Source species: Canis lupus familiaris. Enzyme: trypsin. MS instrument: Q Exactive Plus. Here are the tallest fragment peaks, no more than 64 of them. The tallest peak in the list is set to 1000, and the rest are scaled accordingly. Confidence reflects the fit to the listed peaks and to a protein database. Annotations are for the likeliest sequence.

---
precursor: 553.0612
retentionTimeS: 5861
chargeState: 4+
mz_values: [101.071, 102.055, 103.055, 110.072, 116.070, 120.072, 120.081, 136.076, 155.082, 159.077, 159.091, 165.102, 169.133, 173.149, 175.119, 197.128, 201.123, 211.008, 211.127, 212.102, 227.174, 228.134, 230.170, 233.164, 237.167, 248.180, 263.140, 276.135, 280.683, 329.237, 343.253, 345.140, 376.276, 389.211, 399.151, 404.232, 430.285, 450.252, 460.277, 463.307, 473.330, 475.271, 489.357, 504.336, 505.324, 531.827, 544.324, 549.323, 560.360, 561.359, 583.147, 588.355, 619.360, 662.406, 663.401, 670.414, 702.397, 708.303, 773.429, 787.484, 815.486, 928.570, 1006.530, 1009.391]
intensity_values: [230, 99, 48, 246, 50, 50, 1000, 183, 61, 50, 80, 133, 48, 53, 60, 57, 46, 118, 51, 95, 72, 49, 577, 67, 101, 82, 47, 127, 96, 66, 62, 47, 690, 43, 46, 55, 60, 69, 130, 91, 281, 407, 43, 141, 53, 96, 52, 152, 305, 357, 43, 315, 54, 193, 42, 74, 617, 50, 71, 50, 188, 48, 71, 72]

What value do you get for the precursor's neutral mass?
That works out to 2208.216 Da: (m/z − 1.00728) × 4.

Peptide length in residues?
16 residues.

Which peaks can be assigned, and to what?
376.276 (y1 +K[+229.1629]), 504.336 (y2 +Q), 561.359 (y3 +G), 662.406 (y4 +T), 1006.530 (y7 +TDQ), 404.232 (b2 +[+229.1629]-SS), 475.271 (b3 +A), 588.355 (b4 +L), 702.397 (b5 +N), 815.486 (b6 +I), 928.570 (b7 +I), 544.324 (y3-17), 773.429 (y5-17), 560.360 (a4), 787.484 (a6), 159.077 (internal SA), 227.174 (internal II), 228.134 (internal LN), 276.135 (internal FQ), 345.140 (internal QTD), 101.071 (imm Q), 120.081 (imm F), 230.170 (intact tag)

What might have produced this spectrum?
[+229.1629]-SSALNIIFQTDQTGQK[+229.1629] - 99%